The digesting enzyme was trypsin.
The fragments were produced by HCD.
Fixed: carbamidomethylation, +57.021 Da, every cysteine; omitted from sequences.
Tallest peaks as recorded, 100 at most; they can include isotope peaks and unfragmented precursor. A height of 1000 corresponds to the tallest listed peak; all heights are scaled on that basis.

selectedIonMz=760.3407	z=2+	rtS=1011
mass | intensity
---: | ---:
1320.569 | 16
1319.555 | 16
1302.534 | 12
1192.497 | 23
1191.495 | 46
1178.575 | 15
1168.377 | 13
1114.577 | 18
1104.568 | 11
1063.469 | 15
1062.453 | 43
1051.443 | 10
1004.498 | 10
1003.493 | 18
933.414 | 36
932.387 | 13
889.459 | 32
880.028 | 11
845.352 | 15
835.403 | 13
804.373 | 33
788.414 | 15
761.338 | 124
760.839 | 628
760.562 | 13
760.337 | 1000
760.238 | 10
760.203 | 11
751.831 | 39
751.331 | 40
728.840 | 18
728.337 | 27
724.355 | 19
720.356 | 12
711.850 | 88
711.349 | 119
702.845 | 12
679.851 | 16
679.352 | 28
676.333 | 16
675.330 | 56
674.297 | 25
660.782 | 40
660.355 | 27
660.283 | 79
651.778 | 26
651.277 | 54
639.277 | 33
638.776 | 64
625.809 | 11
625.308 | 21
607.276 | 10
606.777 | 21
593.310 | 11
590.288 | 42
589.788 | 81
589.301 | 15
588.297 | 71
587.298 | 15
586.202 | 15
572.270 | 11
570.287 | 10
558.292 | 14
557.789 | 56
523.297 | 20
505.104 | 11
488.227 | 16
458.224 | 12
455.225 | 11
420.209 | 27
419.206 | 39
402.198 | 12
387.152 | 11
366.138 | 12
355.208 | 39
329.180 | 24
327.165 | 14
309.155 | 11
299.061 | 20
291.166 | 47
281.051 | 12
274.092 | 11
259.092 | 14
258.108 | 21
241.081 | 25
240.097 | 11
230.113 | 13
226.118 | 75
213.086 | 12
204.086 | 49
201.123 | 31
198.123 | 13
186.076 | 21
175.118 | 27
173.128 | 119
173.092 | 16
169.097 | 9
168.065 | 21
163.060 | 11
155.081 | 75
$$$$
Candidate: TVQEEEESPAEGSK (near certain, 99%)
Modifications: none
Calculated mass: 1518.6686 Da
Precursor error: -1.1 ppm
Matched intensity: 63%
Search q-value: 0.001
Precursor neutral mass: 1518.667 Da
Matched peaks:
- y3, 291.166
- y6, 588.297
- y7, 675.330
- y8, 804.373
- y9, 933.414
- y10, 1062.453
- y11, 1191.495
- y12, 1319.555
- y12++, 660.283
- b2, 201.123
- b3, 329.180
- b4, 458.224
- b7, 845.352
- b8, 932.387
- y4-H2O, 402.198
- y6-H2O, 570.287
- y12-NH3, 1302.534
- y12-H2O++, 651.277
- a2, 173.128
- p-H2O++, 751.331
- p++, 760.337
- internal AEG-H2O, 240.097
- internal AEG, 258.108
- internal QEE, 387.152
- y6 13C, 589.301
- y12-H2O++ 13C, 651.778
- y12++ 13C, 660.782
- y7 13C, 676.333
- p-H2O++ 13C, 751.831
- p++ 13C, 760.839
- p++ 13C2, 761.338
- y11 13C, 1192.497
- y12 13C, 1320.569